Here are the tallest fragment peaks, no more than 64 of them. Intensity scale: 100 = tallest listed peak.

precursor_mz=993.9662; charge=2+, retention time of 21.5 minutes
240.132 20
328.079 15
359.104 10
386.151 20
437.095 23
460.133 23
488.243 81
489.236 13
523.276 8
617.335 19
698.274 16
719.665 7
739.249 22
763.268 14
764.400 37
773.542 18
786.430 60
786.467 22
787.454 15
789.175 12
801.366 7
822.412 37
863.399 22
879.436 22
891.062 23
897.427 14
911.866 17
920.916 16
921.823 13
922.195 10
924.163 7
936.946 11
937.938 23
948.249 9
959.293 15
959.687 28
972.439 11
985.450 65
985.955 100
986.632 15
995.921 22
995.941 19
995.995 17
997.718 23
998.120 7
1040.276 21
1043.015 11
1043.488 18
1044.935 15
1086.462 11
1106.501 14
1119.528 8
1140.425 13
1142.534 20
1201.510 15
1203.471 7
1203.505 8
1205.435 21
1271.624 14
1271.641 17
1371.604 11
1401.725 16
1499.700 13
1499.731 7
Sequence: NDDDQKIEQDGIKPEDK
Probability correct: 99%
Cleavages seen: 10 of 16
Protein's organism: Homo sapiens
Measured neutral mass: 1985.918 Da
Order not shown by the fragments: Q5-K6, I7-Q9, G11-I12, P14-E15
Peak assignments: {"488.243": "y4", "786.430": "y7", "1271.641": "y11", "764.400": "y13^2+", "879.436": "y15^2+", "936.946": "y16^2+", "460.133": "b4", "1086.462": "b9", "1201.510": "b10", "1371.604": "b12", "1499.700": "b13", "863.399": "b15^2+", "920.916": "b16^2+", "328.079": "b3-NH3", "698.274": "b6-H2O", "985.450": "p-NH3^2+", "985.955": "p-NH3^2+ 13C"}

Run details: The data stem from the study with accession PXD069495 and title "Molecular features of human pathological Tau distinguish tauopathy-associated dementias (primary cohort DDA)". Species: Homo sapiens. Recorded for this sample: material: cerebral cortex; clinical group: chronic traumatic encephalopathy; extract: sarkosyl-insoluble fraction. Enzymatic digestion was performed using trypsin. Instrument for these spectra: timsTOF Pro.